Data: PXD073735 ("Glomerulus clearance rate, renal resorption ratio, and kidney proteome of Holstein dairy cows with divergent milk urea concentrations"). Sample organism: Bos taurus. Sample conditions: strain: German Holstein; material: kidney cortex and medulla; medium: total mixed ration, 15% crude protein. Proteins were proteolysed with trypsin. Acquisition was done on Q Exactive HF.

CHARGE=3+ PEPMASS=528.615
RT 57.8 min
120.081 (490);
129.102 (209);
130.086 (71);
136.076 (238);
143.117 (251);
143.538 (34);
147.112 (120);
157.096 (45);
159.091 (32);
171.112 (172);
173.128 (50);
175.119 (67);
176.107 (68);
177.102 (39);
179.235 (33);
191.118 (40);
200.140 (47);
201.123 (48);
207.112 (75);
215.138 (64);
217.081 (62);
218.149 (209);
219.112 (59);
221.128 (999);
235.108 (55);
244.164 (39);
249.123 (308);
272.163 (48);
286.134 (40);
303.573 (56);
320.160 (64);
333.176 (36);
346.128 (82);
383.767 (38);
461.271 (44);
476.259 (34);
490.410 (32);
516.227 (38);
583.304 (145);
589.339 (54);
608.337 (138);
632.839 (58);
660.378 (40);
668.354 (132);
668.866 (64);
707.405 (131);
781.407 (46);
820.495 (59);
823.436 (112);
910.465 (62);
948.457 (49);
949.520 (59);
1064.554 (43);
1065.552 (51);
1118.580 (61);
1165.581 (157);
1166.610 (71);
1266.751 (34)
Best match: TFAVTDELVFKDAK
Chance of being right: 0.99
Formula: C73H114N16O23
Matched intensity: 67%
Protein match: Coiled-coil domain-containing protein 22 (CCDC22, A0A3Q1N6R4)
Precursor neutral mass: 1582.823 Da
Order taken from the database: T1-F2
Identified fragments: 221.128 a2, 120.081 F immonium, 249.123 b2, 143.117 internal AV-28, 218.149 y2, 129.102 y1-18, 171.112 internal AV, 583.304 y10^2, 608.337 y5, 668.354 y12^2, 707.405 y6, 147.112 y1, 130.086 y1-17, 320.160 b3, 217.081 internal TD, 949.520 y8, 219.112 internal FA, 820.495 y7, 632.839 y11^2, 1065.552 y9+i, 201.123 y2-17, 200.140 y2-18, 461.271 y4, 1064.554 y9, 191.118 internal FA-28, 333.176 y3